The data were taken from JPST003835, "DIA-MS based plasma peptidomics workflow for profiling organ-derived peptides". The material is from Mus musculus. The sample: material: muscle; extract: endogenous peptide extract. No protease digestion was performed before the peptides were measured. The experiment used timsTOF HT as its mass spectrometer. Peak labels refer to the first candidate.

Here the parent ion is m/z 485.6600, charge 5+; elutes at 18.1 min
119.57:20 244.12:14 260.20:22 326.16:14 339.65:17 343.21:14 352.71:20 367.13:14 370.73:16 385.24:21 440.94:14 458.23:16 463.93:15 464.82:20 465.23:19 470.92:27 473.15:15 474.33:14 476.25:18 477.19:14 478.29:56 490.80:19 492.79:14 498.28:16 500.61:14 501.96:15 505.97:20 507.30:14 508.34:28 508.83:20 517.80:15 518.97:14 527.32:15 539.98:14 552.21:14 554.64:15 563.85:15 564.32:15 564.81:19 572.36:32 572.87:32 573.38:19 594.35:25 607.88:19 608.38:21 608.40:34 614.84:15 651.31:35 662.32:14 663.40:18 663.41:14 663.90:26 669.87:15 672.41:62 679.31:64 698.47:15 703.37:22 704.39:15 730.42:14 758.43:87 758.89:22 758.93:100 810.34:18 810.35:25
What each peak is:
260.20,y2
464.82,y8^2
474.33,y4
508.34,y9^2
563.85,y10-NH3^2
572.36,y10^2
572.87,y10^2 isotope
607.88,y11^2
608.38,y11^2 isotope
663.40,y12-H2O^2
663.90,y12-NH3^2
672.41,y12^2
758.43,y14^2
758.93,y14^2 isotope
810.35,b7
Ranked matches:
1. MGQKDSYVGDEAQSKRGILTLK (probable)
Modified residues: none | Calculated mass: 2423.2479 Da | Precursor mass error: +6.5 ppm | Bond coverage: 9 of 21 | Measured neutral mass: 2423.264 Da | Residues the ladder does not order: M1-Y7, G9-D10, K15-I18, L19-T20, L21-K22